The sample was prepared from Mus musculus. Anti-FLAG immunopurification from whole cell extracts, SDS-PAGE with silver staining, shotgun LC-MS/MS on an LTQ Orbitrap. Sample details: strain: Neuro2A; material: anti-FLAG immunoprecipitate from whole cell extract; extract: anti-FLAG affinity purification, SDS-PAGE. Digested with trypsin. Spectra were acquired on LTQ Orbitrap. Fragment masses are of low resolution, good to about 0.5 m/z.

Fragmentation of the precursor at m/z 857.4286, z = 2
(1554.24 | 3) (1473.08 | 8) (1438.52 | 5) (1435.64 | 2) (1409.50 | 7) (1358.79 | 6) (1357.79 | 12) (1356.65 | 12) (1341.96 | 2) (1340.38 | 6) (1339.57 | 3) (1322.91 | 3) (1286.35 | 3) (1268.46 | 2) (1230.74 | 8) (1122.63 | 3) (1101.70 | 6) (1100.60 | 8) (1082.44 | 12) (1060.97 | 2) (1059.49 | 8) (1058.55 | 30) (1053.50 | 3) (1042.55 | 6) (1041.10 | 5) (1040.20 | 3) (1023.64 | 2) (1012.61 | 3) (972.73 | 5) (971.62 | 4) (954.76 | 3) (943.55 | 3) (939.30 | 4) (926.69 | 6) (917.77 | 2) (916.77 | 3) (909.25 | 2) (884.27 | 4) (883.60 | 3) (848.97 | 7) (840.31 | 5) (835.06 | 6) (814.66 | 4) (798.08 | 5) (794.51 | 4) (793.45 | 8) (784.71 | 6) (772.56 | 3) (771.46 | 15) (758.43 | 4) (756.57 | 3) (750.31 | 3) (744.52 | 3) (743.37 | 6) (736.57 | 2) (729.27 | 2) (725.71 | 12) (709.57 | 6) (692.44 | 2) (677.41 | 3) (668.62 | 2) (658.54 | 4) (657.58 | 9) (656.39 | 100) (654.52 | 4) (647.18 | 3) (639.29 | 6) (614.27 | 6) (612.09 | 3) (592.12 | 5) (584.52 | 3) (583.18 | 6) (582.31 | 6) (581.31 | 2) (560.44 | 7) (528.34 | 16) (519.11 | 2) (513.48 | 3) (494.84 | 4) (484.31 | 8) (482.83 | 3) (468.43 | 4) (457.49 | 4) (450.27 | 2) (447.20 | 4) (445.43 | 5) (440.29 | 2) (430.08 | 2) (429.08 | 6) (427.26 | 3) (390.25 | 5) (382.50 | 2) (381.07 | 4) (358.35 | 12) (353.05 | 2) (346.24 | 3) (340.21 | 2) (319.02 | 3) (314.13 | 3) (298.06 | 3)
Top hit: NKNQEESIDARAPGGK - 99%
Elemental formula: C69H116N24O27
Monoisotopic mass: 1712.8442 Da
Error: -0.9 ppm
Matched intensity: 38%
Backbone bonds with an ion: 5 of 15
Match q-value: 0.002
Organism: Mus musculus
Observed mass: 1712.843 Da
Order not fixed by the main ion series: N1-E5, S7-I8, A10-A12, P13-K16
Peaks accounted for:
y7+	656.39
b9+	1058.55
y8+	771.46
b12+	1356.65
y4+	358.35
y7+ iso1	657.58
y11+	1100.60
b9+ iso1	1059.49
y11+ iso1	1101.70
b5+	614.27
b6+	743.37
y10+	971.62
b6+ iso1	744.52
y8+ iso1	772.56
b8+	943.55
b13-H2O+	1435.64